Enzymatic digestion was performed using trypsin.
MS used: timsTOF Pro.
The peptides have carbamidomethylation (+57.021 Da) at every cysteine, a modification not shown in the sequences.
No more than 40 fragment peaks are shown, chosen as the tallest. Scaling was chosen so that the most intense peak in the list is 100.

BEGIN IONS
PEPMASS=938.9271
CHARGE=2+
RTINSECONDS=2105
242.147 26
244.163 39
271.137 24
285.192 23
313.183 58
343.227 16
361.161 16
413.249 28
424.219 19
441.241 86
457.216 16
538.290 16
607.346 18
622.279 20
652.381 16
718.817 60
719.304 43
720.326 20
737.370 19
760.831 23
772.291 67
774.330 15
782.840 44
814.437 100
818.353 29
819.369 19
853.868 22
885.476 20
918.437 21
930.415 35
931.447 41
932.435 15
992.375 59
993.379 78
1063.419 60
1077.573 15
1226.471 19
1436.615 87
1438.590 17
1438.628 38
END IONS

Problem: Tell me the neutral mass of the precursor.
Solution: 1875.840 Da = 2 × (m/z − 1.00728).

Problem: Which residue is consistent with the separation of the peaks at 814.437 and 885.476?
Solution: The peaks are 71.039 apart, matching alanine (A) with residue mass 71.037.

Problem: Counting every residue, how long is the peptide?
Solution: Number of residues: 17.

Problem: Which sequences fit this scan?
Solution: GIAAQPLYAGYCNHENV 0.99

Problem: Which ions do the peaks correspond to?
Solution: 242.147 [b3]; 271.137 [internal-AAQ]; 313.183 [b4]; 361.161 [y3]; 413.249 [a5]; 424.219 [b5-NH3]; 441.241 [b5]; 538.290 [b6]; 718.817 [y12++]; 772.291 [y6]; 774.330 [y13-NH3++]; 782.840 [y13++]; 814.437 [b8]; 818.353 [y14++]; 853.868 [y15++]; 885.476 [b9]; 930.415 [precursor-NH3++]; 992.375 [y8]; 1063.419 [y9]; 1226.471 [y10]; 1436.615 [y12]

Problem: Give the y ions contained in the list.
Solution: y3, y6, y8, y9, y10, y12, y13, y14 and y15.

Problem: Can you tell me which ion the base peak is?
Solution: The peak at m/z 814.437 is the ion b8, which here means the first 8 residues (GIAAQPLY), charge 1+.

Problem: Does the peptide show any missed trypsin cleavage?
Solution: No site was missed.